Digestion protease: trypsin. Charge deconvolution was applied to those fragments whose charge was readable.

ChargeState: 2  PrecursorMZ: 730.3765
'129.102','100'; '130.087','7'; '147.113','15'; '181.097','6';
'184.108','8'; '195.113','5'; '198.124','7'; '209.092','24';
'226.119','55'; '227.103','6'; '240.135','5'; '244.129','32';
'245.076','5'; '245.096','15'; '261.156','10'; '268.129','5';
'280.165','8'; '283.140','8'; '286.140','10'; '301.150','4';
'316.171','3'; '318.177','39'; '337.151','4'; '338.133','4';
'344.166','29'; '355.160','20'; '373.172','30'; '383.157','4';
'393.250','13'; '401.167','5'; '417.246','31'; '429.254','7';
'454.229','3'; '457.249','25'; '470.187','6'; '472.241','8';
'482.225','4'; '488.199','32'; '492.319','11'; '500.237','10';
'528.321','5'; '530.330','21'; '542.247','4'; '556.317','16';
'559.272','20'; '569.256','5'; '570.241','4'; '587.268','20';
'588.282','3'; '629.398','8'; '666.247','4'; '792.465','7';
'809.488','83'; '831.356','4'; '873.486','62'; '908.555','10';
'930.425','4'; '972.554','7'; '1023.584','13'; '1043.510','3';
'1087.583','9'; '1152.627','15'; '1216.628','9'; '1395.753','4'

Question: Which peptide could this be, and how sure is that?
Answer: DKEDVPM(+15.99)VLVGNK 99%

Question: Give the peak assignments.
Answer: y1-H2O = 129.102 | y1-NH3 = 130.087 | y1 = 147.113 | b2-H2O = 226.119 | b2-NH3 = 227.103 | b2 = 244.129 | ED internal = 245.076 | PM(+15.99) internal = 245.096 | y2 = 261.156 | y3-NH3 = 301.150 | y3 = 318.177 | VPM(+15.99) internal = 344.166 | b3-H2O = 355.160 | b3 = 373.172 | y4 = 417.246 | PM(+15.99)VL internal = 457.249 | b4-H2O = 470.187 | KEDV internal = 472.241 | b4 = 488.199 | y5 = 530.330 | PM(+15.99)VLV internal = 556.317 | a5 = 559.272 | b5-H2O = 569.256 | b5-NH3 = 570.241 | b5 = 587.268 | y6 = 629.398 | y8-CH4SO = 809.488 | b7 = 831.356 | y8 = 873.486 | y9-CH4SO = 908.555 | b8 = 930.425 | y9 = 972.554 | y10-CH4SO = 1023.584 | b9 = 1043.510 | y10 = 1087.583 | y11-CH4SO = 1152.627 | y11 = 1216.628

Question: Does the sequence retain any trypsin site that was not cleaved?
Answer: It contains 1, located after K2.

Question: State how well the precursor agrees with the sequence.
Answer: Error -0.3 ppm vs. calculated m/z 730.3767.

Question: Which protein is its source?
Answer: small monomeric GTPase (LOC118269644, A0A2H1X0W0, Spodoptera frugiperda), residues 105 to 117.